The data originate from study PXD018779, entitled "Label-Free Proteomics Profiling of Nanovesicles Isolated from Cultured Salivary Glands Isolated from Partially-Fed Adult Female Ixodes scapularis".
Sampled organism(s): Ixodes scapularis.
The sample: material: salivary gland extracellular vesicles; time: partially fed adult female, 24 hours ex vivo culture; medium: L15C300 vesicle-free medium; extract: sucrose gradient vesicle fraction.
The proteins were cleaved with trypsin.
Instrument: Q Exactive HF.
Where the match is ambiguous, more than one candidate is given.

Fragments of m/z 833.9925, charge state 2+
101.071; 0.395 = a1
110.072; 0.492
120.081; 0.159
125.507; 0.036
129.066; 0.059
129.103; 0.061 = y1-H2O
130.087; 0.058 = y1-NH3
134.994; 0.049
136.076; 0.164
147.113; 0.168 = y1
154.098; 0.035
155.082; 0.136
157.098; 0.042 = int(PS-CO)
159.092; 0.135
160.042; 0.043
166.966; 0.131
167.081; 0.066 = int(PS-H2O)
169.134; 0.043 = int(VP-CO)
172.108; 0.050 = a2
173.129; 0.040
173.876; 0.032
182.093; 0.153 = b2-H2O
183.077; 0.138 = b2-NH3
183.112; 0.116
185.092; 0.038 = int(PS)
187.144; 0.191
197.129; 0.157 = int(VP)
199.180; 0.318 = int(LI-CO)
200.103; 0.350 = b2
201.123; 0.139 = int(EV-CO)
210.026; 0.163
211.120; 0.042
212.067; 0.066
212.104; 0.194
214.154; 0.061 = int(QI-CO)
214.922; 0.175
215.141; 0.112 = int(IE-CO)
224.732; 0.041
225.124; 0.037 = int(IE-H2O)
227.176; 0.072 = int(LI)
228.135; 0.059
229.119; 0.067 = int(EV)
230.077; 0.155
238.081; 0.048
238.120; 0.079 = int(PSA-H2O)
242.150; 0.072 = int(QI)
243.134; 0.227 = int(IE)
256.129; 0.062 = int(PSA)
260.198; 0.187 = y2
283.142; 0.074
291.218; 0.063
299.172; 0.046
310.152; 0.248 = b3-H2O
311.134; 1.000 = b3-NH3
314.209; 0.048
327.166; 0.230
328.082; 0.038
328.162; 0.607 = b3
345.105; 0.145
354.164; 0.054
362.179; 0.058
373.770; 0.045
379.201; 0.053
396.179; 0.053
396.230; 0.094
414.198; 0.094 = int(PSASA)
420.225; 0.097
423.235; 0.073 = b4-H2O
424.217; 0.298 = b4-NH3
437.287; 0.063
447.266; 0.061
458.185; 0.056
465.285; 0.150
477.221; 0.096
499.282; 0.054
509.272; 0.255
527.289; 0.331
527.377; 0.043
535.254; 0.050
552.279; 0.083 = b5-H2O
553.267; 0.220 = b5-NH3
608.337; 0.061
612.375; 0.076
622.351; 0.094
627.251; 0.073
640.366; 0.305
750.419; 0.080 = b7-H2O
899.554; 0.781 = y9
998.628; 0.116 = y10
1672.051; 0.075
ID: QAQIEVVPSASALIIK
Confidence: high
Modified residues: none; Monoisotopic mass: 1665.9665 Da; Precursor neutral mass: 1665.970 Da; Stretches of unproven order: Q1-A2, I4-V6, P8-I14